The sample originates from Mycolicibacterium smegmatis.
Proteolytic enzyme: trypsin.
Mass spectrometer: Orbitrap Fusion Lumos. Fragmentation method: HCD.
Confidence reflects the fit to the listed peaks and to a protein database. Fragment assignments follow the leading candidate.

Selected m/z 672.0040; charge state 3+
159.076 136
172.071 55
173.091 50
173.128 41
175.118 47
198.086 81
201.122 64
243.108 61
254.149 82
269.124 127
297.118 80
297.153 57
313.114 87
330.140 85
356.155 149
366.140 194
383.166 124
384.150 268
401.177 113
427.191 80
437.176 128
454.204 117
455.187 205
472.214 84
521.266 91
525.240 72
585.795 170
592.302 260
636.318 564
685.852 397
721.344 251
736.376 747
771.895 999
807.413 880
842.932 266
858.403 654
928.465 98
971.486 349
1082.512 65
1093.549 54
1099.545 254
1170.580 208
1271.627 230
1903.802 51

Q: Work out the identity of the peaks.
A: y1 175.118; y5 521.266; y6 592.302; y7 721.344; y8 858.403; y9 971.486; y10 1099.545; y11 1170.580; y11(2+) 585.795; y12 1271.627; y12(2+) 636.318; y13(2+) 685.852; y14(2+) 736.376; y15(2+) 771.895; y16(2+) 807.413; y17(2+) 842.932; y19(2+) 928.465; b2 159.076; b4 330.140; b5 401.177; b6 472.214; y10-17 1082.512; b3-18 198.086; b4-17 313.114; b5-18 383.166; b5-17 384.150; b6-18 454.204; b6-17 455.187; b7-18 525.240; internal GN 172.071; internal AT 173.091; internal TV-28 173.128; internal TV 201.122; internal GNA 243.108

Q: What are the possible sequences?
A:
1. GTGNAAATVTAQLHEAGTSTR [0.99]

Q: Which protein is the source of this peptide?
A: Carbon monoxide dehydrogenase subunit G (CoxG) family protein (MSMEG_0749, A0QQG7), residues 85 to 105.

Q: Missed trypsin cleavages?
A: Zero.

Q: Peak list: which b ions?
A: b2, b4, b5 and b6.